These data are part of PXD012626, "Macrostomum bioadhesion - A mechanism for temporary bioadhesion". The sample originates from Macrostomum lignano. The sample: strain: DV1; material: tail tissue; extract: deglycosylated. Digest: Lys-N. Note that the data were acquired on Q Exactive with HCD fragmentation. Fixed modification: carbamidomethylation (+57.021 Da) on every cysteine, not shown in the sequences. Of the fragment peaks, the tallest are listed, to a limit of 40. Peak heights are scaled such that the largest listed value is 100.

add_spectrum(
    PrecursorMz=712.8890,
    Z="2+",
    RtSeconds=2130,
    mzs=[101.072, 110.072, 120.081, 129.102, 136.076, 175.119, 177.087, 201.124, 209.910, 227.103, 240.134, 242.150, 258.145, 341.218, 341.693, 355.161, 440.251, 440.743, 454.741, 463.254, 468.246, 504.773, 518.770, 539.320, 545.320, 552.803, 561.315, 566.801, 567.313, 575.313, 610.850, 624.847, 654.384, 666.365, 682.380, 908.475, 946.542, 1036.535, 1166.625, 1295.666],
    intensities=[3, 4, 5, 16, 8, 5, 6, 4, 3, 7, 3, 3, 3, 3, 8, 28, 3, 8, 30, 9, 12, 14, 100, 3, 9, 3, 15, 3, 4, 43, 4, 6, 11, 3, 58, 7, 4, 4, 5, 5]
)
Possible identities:
* RQLFHPEQLVTG 0.99
Formula: C64H101N19O18; Mass error: +4.4 ppm; Backbone bonds with an ion: 6 of 11; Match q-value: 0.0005; Peptide ends: one end was not made by the enzyme; Order taken from the database: R1-F4, P6-E7, T11-G12
Ion assignments: y2 177.087; b4 545.320; b5 682.380; b7 908.475; b7++ 454.741; b8 1036.535; b8++ 518.770; b9++ 575.313; b10++ 624.847; y3-H2O 258.145; b9-NH3++ 566.801; b11-H2O++ 666.365; a5 654.384; internal VT 201.124; internal PE 227.103; internal QL 242.150; internal QLV 341.218; internal PEQ 355.161; internal PEQL 468.246; internal PEQLV 567.313; imm. Q 101.072; imm. H 110.072; imm. F 120.081